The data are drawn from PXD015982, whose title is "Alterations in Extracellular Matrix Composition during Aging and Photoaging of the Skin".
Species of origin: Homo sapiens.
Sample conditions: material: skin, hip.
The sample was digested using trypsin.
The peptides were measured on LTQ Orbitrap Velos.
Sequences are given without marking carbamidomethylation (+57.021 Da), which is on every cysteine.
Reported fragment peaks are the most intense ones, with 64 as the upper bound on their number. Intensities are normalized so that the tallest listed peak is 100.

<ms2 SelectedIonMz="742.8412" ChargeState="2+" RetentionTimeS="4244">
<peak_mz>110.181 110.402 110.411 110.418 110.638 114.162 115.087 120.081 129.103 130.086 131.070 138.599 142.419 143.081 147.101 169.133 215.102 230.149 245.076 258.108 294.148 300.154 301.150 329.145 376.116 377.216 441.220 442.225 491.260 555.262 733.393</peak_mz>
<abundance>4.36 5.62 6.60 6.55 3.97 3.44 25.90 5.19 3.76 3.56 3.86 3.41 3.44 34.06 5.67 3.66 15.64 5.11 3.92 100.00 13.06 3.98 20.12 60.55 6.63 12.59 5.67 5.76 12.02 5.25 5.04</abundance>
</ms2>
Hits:
  [+43.0058]-VDALMDEINFM[+15.9949]K | probable
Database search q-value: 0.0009; Precursor neutral mass: 1483.668 Da; Stretches of unproven order: M5-I8, M11-K12
Peak identities:
- 258.108: b2
- 329.145: b3
- 143.081: b1
- 115.087: a1
- 301.150: a3
- 294.148: y2
- 377.216: y3-CH4SO
- 491.260: y4-CH4SO
- 376.116: int(MDE)
- 442.225: b4
- 441.220: y3
- 555.262: y4
- 120.081: imm F
- 230.149: y2-CH4SO
- 300.154: int(DAL)
- 245.076: int(DE)
- 129.103: y1-H2O
- 130.086: y1-NH3